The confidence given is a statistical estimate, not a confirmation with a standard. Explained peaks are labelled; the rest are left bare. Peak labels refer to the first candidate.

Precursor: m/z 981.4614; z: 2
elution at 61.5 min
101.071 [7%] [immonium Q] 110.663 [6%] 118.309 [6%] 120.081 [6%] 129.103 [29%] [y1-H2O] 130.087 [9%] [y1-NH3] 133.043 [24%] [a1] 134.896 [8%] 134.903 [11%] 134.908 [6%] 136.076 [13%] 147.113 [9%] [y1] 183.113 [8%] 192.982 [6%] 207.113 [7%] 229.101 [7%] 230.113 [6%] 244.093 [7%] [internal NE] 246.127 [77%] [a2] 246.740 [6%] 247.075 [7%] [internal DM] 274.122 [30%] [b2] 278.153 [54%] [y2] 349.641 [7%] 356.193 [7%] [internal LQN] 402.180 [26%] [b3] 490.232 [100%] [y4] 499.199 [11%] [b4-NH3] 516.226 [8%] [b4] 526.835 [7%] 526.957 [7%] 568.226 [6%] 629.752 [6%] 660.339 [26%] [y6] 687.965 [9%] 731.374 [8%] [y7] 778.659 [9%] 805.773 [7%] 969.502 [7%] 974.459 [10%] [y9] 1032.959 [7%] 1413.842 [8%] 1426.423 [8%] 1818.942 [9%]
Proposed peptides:
1. C(+57.02)LQNLDMLNEAGLPDMK (0.99)
Modifications: carbamidomethylation on C1
Calculated monoisotopic mass: 1960.9057 Da
Precursor mass error: +1.3 ppm
Intensity explained: 70%
Bonds covered: 9 of 16
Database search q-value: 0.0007
Taxon: Mus musculus
Peptide ends: one end was not made by the enzyme

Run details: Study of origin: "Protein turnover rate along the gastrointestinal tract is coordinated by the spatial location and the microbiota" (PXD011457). Material from Mus musculus was analysed. The sample: treatment: germ-free. Digestion: trypsin. Precursors were fragmented using HCD.